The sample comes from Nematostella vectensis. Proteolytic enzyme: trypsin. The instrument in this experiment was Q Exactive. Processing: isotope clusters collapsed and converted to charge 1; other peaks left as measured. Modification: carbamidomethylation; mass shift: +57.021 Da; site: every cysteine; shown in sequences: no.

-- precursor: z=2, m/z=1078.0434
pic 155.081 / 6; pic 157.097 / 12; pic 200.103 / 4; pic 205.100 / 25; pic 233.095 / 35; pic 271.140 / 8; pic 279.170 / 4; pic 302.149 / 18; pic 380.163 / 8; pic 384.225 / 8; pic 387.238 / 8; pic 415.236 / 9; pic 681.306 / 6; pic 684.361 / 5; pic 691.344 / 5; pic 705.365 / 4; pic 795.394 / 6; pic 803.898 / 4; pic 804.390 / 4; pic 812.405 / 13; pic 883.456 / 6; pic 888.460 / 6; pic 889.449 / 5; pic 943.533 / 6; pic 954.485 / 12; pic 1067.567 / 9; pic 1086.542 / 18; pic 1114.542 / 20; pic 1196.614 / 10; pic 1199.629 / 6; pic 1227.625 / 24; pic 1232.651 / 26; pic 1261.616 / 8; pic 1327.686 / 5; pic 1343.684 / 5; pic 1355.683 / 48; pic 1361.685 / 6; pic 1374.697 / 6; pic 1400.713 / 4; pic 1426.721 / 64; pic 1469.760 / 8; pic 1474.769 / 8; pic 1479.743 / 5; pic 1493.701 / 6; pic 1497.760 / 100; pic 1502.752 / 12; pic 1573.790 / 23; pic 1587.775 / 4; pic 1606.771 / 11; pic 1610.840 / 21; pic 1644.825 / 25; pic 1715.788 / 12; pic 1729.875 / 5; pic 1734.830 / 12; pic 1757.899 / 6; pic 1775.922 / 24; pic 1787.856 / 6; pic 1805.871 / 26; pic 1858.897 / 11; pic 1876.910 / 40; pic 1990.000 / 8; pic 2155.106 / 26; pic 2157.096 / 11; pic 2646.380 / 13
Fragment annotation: 205.100 -> a2, 233.095 -> b2, 271.140 -> internal QAA, 279.170 -> y2, 302.149 -> internal FPG, 380.163 -> b3, 384.225 -> internal AIQA, 415.236 -> internal PGFI, 681.306 -> b6, 684.361 -> internal PHQHAI, 803.898 -> b14++, 888.460 -> y16++, 1232.651 -> y11, 1343.684 -> y12-H2O, 1361.685 -> y12, 1474.769 -> y13, 1493.701 -> b13, 1606.771 -> b14, 1734.830 -> b15, 1757.899 -> y16-H2O, 1775.922 -> y16, 1787.856 -> b16-H2O, 1805.871 -> b16, 1858.897 -> b17-H2O, 1876.910 -> b17, 1990.000 -> b18
Best candidate: TMFPGFIEPHQHAIQAAIF
Certainty: firm
Close rivals: none found
Modified residues: none | Elemental formula: C102H147N25O25S | Calculated monoisotopic mass: 2154.0721 Da | Share of listed intensity explained: 36% | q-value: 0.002 | Precursor neutral mass: 2154.072 Da